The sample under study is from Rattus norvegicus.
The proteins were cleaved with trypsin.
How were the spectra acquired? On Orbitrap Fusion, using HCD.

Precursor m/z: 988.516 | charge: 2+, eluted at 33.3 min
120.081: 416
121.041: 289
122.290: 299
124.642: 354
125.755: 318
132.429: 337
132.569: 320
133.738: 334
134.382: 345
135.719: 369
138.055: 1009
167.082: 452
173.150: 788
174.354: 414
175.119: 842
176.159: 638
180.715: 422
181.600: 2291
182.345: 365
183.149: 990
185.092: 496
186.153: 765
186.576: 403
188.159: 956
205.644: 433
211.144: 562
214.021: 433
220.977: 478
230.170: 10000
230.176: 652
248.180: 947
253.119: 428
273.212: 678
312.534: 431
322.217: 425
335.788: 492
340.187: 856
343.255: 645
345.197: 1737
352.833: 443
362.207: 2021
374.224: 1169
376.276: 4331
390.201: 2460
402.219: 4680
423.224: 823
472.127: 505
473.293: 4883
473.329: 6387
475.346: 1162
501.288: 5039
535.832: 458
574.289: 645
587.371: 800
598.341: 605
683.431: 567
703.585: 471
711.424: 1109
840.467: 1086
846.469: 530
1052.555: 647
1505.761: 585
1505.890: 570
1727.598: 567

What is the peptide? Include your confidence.
(tmt)-DGVPLEM(ox)EC(cam)INPK(tmt) (99%)

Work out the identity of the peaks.
183.149 [int PL-CO] | 211.144 [int PL] | 230.170 [intact tag] | 340.187 [int PLE] | 345.197 [b1] | 374.224 [a2] | 376.276 [y1] | 402.219 [b2] | 473.293 [a3] | 473.329 [y2] | 501.288 [b3] | 587.371 [y3] | 598.341 [b4] | 683.431 [y4-NH3] | 711.424 [b5] | 840.467 [b6]